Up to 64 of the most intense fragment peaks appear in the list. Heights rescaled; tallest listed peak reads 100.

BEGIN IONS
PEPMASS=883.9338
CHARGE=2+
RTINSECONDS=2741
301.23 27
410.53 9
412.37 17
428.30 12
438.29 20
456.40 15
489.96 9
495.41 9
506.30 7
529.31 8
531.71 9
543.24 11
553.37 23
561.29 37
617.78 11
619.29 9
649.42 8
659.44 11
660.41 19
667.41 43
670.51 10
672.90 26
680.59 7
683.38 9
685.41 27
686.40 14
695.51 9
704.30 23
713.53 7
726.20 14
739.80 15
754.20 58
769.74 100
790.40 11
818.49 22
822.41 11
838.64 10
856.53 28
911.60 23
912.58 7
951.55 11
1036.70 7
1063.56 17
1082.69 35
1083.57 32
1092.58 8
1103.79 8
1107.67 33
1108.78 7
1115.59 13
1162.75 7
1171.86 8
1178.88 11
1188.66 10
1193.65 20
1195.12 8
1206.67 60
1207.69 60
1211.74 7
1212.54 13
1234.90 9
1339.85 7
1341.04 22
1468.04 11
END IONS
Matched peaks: [(561.29, "y4+"), (660.41, "y5+ +V"), (856.53, "y7+ +PV"), (1082.69, "y9+ +PE"), (1211.74, "y10+ +E"), (1339.85, "y11+ +K"), (670.51, "y11++"), (769.74, "y13++ +PT"), (428.30, "b5+"), (685.41, "b7+ +KE"), (911.60, "b9+ +PE"), (456.40, "b9++"), (1107.67, "b11+ +PV"), (1206.67, "b12+ +V"), (754.20, "b14++ +HY"), (543.24, "y4-H2O+"), (1193.65, "y10-H2O+"), (667.41, "b7-H2O+"), (1188.66, "b12-H2O+"), (686.40, "b7+ iso1"), (912.58, "b9+ iso1"), (1108.78, "b11+ iso1")]
Proposed peptide: GGDPTKEPEPVVHYEI
Estimated probability: 99%
Mods: none
Theoretical neutral mass: 1765.8523 Da
Error: +0.4 ppm
Bonds covered: 8 of 15
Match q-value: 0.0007
Order not shown by the fragments: G1-D3, P4-T5, P8-E9, P10-V11, H13-Y14, E15-I16

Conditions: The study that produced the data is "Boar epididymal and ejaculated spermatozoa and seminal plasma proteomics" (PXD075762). organism=Sus scrofa domesticus. Conditions of this sample: strain: Pietrain; material: epididymal spermatozoa; health: mature fertile; fraction: gel band 16; extract: SDS extraction, SDS-PAGE in-gel tryptic digest. The enzyme used for digestion was trypsin. Which instrument and fragmentation? LTQ Orbitrap Velos and CID. MS2 resolution: low (0.5 m/z tolerance).